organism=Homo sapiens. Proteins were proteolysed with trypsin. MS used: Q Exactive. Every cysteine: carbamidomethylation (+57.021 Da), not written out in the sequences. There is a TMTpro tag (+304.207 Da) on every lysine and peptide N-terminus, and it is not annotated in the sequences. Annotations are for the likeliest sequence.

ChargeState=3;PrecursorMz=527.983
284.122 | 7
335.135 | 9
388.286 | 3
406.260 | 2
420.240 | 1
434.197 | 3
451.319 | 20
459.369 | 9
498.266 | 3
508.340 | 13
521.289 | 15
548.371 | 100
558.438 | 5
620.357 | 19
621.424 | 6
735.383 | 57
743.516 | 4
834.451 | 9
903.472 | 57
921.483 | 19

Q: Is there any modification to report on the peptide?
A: No modifications to list.

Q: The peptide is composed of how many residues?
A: A total of 9 residues.

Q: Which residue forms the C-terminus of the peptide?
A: K = lysine.

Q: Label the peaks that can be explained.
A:
  451.319 y1
  548.371 y2
  406.260 b1
  521.289 b2
  620.357 b3
  735.383 b4
  834.451 b5
  921.483 b6
  903.472 b6-18

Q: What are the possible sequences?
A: TDVDVSLPK
Probability: 99%
Next best: nothing close

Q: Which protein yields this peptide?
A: Neuroblast differentiation-associated protein AHNAK (AHNAK, Q09666), residues 1595 to 1603.

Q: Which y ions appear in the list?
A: y1 and y2.